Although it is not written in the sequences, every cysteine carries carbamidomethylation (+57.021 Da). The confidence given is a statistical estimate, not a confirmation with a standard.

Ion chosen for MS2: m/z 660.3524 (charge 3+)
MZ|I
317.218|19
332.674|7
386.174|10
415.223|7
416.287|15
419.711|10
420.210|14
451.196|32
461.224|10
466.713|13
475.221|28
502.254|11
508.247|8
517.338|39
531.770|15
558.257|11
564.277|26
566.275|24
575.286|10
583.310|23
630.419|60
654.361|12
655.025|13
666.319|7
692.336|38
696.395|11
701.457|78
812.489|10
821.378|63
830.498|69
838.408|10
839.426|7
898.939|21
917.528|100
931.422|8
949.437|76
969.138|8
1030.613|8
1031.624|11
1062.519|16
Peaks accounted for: 917.528: y9, 701.457: y7, 949.437: b8, 830.498: y8, 821.378: b7, 630.419: y6, 517.338: y5, 692.336: b6, 451.196: b4, 475.221: b8²⁺, 564.277: b5, 566.275: b10-H2O²⁺, 317.218: y3, 1062.519: b9, 531.770: b9²⁺, 416.287: y4, 466.713: b8-NH3²⁺, 812.489: y8-H2O, 575.286: b10²⁺, 931.422: b8-H2O, 1030.613: y10, 508.247: internal-EHIQ, 666.319: b12-H2O²⁺
Proposed peptides:
1) SPEHIQEQLSEAITVIGK, probability 0.99
PTMs: none; Elemental formula: C86H143N23O30; Mass error: -0.9 ppm; Share of listed intensity explained: 80%; Precursor neutral mass: 1978.035 Da

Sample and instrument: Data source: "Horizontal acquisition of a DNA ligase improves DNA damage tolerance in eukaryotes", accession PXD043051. Organism of origin: Adineta vaga. Experimental condition: material: whole animal soluble protein extract. Proteins were proteolysed with trypsin. MS/MS acquired on timsTOF Pro.